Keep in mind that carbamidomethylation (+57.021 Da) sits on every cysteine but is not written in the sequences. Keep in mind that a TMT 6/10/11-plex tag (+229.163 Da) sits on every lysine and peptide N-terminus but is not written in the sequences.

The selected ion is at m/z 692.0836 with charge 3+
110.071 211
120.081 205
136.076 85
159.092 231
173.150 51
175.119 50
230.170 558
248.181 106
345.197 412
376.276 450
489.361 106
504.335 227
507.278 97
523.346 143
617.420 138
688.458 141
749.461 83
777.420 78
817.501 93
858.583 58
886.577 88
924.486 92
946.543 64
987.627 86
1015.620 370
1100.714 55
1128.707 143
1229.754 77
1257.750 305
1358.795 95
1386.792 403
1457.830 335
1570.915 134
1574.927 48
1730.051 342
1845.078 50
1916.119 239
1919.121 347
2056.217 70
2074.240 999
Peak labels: y1 +K (376.276), y2 +Q (504.335), y3 +L (617.420), y4 +A (688.458), y5 +E (817.501), y6 +E (946.543), y11 (1730.051), b1 +N[Deamidated] (345.197), b4 +KLA (886.577), b5 +E (1015.620), b6 +L (1128.707), b7 +E (1257.750), b8 +E (1386.792), b9 +A (1457.830), b10 +L (1570.915), a4 (858.583), a5 (987.627), a6 (1100.714), a7 (1229.754), a8 (1358.795), p (2074.240), intact tag (230.170)
Assignment: N[Deamidated]KLAELEEALQK - 99%
Mods: deamidation on N1
Mass error: -0.0 ppm
Intensity explained: 71%
Backbone bonds with an ion: 9 of 11
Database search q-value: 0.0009
Source protein: Keratin, type II cytoskeletal 5 (KRT5, P13647)
Taxon: Homo sapiens

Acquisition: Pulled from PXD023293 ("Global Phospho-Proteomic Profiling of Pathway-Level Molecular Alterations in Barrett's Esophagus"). Organism(s): Homo sapiens. The proteins had been digested by trypsin. Instrument | Q Exactive HF-X. These are deconvoluted peaks, so an ion of higher charge, the precursor included, can appear at its 1+ m/z.